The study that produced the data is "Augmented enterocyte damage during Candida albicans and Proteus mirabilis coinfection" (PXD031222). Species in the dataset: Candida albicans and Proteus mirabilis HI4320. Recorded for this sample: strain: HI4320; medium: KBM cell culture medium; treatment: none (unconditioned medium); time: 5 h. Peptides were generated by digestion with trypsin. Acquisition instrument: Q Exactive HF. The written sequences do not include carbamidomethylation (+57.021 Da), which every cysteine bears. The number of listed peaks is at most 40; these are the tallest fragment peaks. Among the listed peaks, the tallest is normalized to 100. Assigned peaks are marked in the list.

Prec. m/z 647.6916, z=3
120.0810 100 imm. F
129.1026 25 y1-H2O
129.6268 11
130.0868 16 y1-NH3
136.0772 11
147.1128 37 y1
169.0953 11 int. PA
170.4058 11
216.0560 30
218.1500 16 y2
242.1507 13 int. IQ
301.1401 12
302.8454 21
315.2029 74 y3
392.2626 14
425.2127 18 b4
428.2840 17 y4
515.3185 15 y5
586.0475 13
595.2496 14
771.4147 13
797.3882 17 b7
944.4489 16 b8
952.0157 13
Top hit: LSHSPFQFLIQQSLPAK
Match confidence: 99%
Elemental formula: C91H141N23O24
Explained intensity: 70%
Backbone bonds with an ion: 8 of 16
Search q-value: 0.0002
Organism: Proteus mirabilis
Measured neutral mass: 1940.053 Da
Stretches of unproven order: L1-S4, P5-Q7, L9-Q12